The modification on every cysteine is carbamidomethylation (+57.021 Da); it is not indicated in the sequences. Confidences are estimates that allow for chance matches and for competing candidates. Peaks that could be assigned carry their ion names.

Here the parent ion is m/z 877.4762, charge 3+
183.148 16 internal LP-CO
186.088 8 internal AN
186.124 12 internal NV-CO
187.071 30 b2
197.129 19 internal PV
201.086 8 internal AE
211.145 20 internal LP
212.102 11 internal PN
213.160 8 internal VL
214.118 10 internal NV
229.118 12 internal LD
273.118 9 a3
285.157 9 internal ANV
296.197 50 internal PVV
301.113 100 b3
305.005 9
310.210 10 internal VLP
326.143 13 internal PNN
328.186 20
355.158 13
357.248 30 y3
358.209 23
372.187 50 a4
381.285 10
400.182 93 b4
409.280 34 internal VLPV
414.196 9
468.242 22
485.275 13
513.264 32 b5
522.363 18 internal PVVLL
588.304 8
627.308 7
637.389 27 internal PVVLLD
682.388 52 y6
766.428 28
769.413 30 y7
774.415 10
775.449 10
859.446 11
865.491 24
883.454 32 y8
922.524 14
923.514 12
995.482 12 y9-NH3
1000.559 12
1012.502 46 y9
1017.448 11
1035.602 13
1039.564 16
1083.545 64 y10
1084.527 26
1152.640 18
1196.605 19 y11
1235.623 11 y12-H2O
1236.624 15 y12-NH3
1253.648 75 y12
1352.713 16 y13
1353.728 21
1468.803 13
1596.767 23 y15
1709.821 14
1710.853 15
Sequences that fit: {"DANVLPVVLLDEVGLAENSPNNPLK": 0.99}
Modifications: none
Formula: C116H192N30O39
Precursor error: +4.0 ppm
Matched intensity: 72%
Bonds covered: 14 of 24

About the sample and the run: Protease: trypsin. The measurements used Q Exactive HF-X as the mass spectrometer and HCD for fragmentation.